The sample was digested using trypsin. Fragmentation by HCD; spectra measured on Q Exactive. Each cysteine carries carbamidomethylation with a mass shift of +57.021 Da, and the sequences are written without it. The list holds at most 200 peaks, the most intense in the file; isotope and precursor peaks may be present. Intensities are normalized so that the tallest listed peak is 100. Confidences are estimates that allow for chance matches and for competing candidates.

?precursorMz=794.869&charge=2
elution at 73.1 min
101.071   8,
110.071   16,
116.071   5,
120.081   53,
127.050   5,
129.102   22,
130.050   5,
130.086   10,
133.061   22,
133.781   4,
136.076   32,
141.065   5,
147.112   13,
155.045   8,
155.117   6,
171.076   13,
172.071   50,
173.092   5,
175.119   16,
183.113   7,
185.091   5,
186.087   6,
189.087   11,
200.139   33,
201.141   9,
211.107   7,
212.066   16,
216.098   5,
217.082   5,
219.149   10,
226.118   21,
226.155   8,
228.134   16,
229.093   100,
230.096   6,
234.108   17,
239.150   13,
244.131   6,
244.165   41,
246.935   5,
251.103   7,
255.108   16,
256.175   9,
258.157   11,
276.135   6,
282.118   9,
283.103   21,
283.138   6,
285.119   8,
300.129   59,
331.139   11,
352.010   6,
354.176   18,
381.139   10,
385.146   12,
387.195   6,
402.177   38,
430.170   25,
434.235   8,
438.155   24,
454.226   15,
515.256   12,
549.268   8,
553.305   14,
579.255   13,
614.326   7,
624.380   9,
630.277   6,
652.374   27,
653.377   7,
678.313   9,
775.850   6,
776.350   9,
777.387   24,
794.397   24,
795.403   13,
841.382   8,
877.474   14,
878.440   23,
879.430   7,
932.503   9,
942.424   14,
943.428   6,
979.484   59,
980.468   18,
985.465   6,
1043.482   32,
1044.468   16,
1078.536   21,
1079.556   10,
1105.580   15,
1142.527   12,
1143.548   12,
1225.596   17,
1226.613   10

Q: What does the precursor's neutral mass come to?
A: Take the m/z, subtract 1.00728, multiply what remains by 2, and you get 1587.723 Da.

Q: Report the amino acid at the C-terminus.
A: R (arginine).

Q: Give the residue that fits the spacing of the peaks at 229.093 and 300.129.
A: That is a gap of 71.036, so it matches alanine (A) (residue mass 71.037).

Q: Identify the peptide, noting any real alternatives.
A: NGGAFVTTYVQEM(ox)R, probability 99%

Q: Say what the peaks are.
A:
y1	175.119
y4	579.255
y6	841.382
y7	942.424
y8	1043.482
b2	172.071
b3	229.093
b4	300.129
y2-CH4SO	258.157
y3-CH4SO	387.195
y4-CH4SO	515.256
y5-CH4SO	614.326
y6-CH4SO	777.387
y7-CH4SO	878.440
y8-CH4SO	979.484
b2-NH3	155.045
b3-NH3	212.066
b4-H2O	282.118
b4-NH3	283.103
b5-NH3	430.170
internal-GGA	186.087
internal-GAF	276.135
imm(Q)	101.071
imm(F)	120.081
imm(Y)	136.076
b3 iso1	230.096
y7 iso1	943.428

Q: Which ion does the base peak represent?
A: Ion b3 is the peak at m/z 229.093: the first 3 residues (NGG), charge 1+.

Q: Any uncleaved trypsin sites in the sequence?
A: Zero missed sites.